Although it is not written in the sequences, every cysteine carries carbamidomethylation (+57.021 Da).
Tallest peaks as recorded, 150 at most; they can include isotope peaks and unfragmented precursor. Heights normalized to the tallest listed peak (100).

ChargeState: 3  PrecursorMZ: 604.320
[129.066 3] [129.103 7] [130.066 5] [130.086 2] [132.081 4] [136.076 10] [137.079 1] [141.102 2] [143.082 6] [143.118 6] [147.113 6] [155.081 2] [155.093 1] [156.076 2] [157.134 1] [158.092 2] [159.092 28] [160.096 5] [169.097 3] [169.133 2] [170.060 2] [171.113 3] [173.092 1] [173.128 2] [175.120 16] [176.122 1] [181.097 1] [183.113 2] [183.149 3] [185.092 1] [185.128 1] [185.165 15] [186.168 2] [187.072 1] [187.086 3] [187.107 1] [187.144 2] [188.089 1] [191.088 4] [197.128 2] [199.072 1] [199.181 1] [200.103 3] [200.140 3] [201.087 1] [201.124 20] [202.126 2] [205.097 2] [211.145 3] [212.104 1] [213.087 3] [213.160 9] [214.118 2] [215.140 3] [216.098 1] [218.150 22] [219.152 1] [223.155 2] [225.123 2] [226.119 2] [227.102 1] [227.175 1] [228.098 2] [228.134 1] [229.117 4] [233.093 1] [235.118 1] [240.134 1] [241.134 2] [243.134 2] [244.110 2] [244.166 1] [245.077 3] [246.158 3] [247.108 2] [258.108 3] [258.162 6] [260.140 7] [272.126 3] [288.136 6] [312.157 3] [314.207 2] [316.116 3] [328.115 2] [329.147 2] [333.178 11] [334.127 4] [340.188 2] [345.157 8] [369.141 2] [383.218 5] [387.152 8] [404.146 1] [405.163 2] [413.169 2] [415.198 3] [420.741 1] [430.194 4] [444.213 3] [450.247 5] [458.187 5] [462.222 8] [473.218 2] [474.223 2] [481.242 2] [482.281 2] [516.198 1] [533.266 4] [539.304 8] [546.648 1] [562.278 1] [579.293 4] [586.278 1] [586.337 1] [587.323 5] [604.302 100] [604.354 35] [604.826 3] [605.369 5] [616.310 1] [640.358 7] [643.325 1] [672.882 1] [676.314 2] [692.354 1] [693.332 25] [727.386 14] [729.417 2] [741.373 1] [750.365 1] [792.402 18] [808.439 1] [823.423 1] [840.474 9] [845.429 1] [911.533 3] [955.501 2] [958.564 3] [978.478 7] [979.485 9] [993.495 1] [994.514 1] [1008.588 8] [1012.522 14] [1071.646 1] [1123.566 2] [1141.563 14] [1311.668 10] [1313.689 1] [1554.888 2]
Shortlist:
1) IVTWGIEGDLSTGVHAR (prob. 0.99)
Elemental formula: C80H127N23O25
Calculated mass: 1809.9373 Da
Matched intensity: 25%
Bond coverage: 14 of 16
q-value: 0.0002
Species: Streptomyces rimosus
Order not shown by the fragments: I1-V2, G5-I6
Labelled peaks: y1 = 175.120, y2 = 246.158, y3 = 383.218, y4 = 482.281, y5 = 539.304, y6 = 640.358, y7 = 727.386, y8 = 840.474, y8++ = 420.741, y9 = 955.501, y10 = 1012.522, y11 = 1141.563, y13 = 1311.668, b2 = 213.160, b3 = 314.207, y1-NH3 = 158.092, y10-H2O = 994.514, y11-H2O = 1123.566, y11-H2O++ = 562.278, a2 = 185.165, internal-TWG = 345.157, imm W = 159.092, imm W 13C = 160.096, y1 13C = 176.122, a2 13C = 186.168

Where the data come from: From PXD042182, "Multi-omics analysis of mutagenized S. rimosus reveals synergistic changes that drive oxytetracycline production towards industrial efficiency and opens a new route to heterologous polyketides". The biological source of the sample is Streptomyces rimosus subsp. rimosus. Sample details: material: cells. The proteins underwent trypsin digestion. Spectra were acquired on Q Exactive HF. Charge deconvolution was applied to those fragments whose charge was readable.